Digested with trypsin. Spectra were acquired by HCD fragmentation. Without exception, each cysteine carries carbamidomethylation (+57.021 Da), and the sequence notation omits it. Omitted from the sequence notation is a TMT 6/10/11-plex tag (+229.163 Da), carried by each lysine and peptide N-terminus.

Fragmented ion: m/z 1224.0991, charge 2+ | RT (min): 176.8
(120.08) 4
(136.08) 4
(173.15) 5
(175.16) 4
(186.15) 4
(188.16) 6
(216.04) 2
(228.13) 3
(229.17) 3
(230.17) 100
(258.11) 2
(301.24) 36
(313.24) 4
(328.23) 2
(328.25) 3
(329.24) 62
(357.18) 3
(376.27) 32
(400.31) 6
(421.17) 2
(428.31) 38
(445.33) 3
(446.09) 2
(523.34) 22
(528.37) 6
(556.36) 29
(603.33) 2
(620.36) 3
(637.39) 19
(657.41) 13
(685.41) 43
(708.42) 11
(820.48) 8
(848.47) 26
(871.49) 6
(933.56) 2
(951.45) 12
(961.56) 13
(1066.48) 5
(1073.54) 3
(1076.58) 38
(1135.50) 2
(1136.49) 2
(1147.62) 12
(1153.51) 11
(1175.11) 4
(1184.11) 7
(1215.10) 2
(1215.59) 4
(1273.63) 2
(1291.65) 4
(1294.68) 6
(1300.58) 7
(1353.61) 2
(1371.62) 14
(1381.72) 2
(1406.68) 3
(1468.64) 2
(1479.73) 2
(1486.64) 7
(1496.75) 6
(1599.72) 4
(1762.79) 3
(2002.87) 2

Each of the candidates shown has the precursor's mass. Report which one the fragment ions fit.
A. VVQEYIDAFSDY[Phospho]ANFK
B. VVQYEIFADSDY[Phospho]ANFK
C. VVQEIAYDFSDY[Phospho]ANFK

Pick A, VVQEYIDAFSDY[Phospho]ANFK.

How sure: secure
Assignments: 120.08 immonium F; 136.08 immonium Y; 216.04 immonium Y(ph); 228.13 internal-VQ; 230.17 cleaved tag; 258.11 internal-QE; 301.24 a(1); 329.24 b(1); 357.18 internal-VQE; 376.27 y(1); 400.31 a(2); 421.17 internal-QEY; 428.31 b(2); 446.09 internal-SDY[Phospho]; 523.34 y(2); 528.37 a(3); 556.36 b(3); 620.36 y(3)-NH3; 637.39 y(3); 657.41 a(4); 685.41 b(4); 708.42 y(4); 820.48 a(5); 848.47 b(5); 933.56 a(6); 951.45 y(5); 961.56 b(6); 1066.48 y(6); 1076.58 b(7); 1135.50 y(7)-H2O; 1136.49 y(7)-NH3; 1147.62 b(8); 1153.51 y(7); 1175.11 p-H3PO4²⁺; 1215.10 p-H2O²⁺; 1215.59 p-NH3²⁺; 1294.68 b(9); 1300.58 y(8); 1353.61 y(9)-H2O; 1371.62 y(9); 1381.72 b(10); 1468.64 y(10)-H2O; 1479.73 b(11)-NH3; 1486.64 y(10); 1496.75 b(11); 1599.72 y(11); 1762.79 y(12); 2002.87 y(14)-NH3